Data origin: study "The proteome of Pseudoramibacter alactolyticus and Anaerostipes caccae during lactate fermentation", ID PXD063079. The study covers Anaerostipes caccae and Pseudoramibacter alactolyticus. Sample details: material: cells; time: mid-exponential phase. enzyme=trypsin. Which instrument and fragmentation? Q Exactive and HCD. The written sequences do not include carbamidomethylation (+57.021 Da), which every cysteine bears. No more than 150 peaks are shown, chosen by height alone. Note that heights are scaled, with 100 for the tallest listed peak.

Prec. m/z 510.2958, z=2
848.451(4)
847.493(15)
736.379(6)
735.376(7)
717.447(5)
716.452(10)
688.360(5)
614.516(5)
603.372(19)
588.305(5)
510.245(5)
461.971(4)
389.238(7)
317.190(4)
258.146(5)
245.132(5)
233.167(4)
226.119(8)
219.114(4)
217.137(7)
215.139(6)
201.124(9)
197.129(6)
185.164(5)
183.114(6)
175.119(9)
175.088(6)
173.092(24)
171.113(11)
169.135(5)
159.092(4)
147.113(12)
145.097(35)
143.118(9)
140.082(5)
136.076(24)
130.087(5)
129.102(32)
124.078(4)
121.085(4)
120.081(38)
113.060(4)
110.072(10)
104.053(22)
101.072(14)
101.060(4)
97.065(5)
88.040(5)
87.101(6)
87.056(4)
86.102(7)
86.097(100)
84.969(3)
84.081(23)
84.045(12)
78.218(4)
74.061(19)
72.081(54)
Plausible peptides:
#1 TAMITLLEK, 0.99
Formula: C45H82N10O14S | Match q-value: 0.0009 | Taxon: Anaerostipes caccae | Observed mass: 1018.577 Da | Order not fixed by the main ion series: T1-A2, T5-L6, L7-E8
Ions assigned: 86.097 -> L/I immonium; 145.097 -> a2; 129.102 -> y1-H2O; 173.092 -> b2; 84.081 -> K-NH3 immonium; 104.053 -> M immonium; 603.372 -> y5; 74.061 -> a1; 847.493 -> y7; 147.113 -> y1; 84.045 -> E-H2O immonium; 716.452 -> y6; 217.137 -> internal MI-CO; 389.238 -> y3; 215.139 -> internal IT; 197.129 -> internal IT-H2O; 87.101 -> L/I immonium isotope; 245.132 -> internal MI; 130.087 -> y1-NH3; 258.146 -> y2-H2O